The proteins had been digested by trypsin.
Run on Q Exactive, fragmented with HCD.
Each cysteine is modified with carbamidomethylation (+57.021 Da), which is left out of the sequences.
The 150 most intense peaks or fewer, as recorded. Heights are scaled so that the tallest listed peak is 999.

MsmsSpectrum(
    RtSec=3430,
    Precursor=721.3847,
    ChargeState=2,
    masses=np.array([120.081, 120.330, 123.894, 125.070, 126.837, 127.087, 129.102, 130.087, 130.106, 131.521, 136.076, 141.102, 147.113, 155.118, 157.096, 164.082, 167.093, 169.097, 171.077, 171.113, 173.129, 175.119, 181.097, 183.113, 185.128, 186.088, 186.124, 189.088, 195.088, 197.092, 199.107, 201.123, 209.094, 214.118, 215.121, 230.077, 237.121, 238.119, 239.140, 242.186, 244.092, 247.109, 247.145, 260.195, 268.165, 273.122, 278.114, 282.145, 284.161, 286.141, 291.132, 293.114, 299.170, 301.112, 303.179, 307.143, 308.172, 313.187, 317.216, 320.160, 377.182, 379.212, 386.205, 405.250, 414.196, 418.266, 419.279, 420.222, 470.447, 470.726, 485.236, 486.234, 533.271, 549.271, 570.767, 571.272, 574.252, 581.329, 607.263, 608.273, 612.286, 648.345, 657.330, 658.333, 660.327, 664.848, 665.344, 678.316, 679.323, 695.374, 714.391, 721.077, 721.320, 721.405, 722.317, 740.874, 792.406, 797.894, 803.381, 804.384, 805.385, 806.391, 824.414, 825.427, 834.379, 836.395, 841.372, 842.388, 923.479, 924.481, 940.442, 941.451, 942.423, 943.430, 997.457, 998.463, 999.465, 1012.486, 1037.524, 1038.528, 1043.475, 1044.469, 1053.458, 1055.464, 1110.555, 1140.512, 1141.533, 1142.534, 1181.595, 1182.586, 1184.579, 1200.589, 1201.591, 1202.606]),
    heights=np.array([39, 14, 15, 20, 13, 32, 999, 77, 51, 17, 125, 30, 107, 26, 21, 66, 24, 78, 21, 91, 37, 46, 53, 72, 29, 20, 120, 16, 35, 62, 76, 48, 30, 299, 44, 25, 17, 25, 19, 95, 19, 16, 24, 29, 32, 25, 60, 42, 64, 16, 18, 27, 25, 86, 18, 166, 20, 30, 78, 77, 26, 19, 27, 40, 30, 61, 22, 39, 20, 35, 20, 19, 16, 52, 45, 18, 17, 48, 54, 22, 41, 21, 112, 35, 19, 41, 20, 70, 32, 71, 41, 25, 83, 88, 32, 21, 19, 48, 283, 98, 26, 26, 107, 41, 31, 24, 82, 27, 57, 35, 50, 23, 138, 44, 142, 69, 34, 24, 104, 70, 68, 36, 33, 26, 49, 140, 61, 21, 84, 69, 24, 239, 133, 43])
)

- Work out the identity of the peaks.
  y1 +K = 147.11, y2 +L = 260.20, y3 +G = 317.22, y4 +T = 418.27, y5 +Y = 581.33, y6 +N = 695.37, y7 +E = 824.41, y8 +V = 923.48, y9 +N = 1037.52, y10 +Y = 1200.59, y11^2 +K = 664.85, b2 +IK = 242.19, b3 +Y = 405.25, y1-18 = 129.10, y1-17 = 130.09, int YNV = 377.18, imm(Y) = 136.08, y1-18 isotope = 130.11, y11^2 isotope = 665.34, y8 isotope = 924.48, y9 isotope = 1038.53, y10 isotope = 1201.59

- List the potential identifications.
  IKYNVENYTGLK
Probability correct: 0.99